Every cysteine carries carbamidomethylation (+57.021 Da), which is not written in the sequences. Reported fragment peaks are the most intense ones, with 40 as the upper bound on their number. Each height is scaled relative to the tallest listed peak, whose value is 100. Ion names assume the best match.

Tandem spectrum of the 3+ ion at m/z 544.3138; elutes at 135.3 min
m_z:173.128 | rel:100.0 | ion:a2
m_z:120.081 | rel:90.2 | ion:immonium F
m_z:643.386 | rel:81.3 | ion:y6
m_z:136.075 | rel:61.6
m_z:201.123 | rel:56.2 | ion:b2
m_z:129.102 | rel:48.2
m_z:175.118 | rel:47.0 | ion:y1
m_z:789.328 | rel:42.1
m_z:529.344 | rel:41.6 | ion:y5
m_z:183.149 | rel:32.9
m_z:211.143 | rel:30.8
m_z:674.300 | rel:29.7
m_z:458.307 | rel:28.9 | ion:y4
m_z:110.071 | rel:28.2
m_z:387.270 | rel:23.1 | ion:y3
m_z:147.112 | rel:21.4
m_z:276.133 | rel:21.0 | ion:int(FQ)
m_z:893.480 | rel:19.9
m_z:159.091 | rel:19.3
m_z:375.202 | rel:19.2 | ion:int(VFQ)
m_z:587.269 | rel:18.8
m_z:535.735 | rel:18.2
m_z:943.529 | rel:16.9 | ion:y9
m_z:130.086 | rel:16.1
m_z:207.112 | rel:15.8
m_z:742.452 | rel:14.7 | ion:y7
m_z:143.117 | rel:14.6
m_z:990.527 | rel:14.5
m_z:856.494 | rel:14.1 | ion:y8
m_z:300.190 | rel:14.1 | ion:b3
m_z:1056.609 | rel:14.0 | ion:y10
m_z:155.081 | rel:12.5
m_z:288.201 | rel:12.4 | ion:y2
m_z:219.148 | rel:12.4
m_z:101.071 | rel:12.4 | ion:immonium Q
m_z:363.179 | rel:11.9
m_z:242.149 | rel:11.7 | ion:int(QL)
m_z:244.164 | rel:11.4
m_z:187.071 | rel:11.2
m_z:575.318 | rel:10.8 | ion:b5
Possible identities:
* TVVFQLSNVNAAVIR, 0.99
Modifications: none | Precursor mass error: -0.4 ppm | Bonds covered: 12 of 14 | Neutral mass: 1629.920 Da | Stretches of unproven order: T1-V2, F4-Q5

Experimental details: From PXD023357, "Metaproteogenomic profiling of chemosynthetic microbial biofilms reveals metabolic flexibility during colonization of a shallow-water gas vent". Enzymatic digestion was performed using trypsin.